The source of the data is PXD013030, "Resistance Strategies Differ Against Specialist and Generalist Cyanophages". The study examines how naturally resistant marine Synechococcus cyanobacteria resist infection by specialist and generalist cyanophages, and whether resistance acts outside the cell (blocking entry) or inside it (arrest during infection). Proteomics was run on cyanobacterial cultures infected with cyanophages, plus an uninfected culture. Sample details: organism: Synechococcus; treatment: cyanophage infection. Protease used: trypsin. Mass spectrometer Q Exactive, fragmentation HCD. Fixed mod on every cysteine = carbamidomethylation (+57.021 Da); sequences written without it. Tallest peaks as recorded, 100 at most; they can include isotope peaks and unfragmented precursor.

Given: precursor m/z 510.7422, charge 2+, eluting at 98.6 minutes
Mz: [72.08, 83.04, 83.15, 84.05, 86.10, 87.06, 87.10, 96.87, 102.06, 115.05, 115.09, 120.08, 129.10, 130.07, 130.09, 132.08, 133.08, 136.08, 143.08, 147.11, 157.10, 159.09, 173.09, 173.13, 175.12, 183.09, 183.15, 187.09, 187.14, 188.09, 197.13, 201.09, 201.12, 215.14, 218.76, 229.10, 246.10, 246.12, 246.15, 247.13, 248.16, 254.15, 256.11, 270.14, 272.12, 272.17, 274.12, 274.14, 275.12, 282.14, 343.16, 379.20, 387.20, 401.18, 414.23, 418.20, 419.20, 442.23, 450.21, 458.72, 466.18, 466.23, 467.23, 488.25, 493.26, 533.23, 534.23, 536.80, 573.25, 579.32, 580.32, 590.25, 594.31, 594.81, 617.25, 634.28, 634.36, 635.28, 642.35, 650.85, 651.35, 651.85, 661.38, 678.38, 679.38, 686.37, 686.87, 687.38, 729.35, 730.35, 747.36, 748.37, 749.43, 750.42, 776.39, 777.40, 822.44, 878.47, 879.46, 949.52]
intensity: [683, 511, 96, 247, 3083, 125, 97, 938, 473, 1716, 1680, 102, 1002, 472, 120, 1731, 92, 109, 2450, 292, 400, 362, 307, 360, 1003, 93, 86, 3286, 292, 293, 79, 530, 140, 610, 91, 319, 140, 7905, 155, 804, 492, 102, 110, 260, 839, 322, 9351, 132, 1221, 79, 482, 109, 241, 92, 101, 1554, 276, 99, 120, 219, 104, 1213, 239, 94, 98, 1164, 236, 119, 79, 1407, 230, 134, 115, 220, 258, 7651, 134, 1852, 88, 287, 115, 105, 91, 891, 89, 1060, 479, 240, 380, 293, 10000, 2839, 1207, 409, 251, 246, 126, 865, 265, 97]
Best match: SWITDNER
Confidence: secure, 99%
Mods: none
Cleavages seen: 5 of 7
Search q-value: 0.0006
Residues the ladder does not order: S1-W2, N6-E7
Marked peaks:
E-H2O immonium	84.05
L/I immonium	86.10
N immonium	87.06
L/I immonium M+1	87.10
E immonium	102.06
W immonium	159.09
y1	175.12
internal-IT-CO	187.14
internal-IT-H2O	197.13
internal-IT	215.14
a2	246.12
a2 M+1	247.13
b2-H2O	256.11
b2	274.12
b2 M+1	275.12
b3	387.20
y3-NH3	401.18
y3	418.20
y3 M+1	419.20
y7-NH3++	458.72
b4	488.25
y4	533.23
y4 M+1	534.23
y5-NH3	617.25
y5	634.28
y5 M+1	635.28
y6-H2O	729.35
y6	747.36
y6 M+1	748.37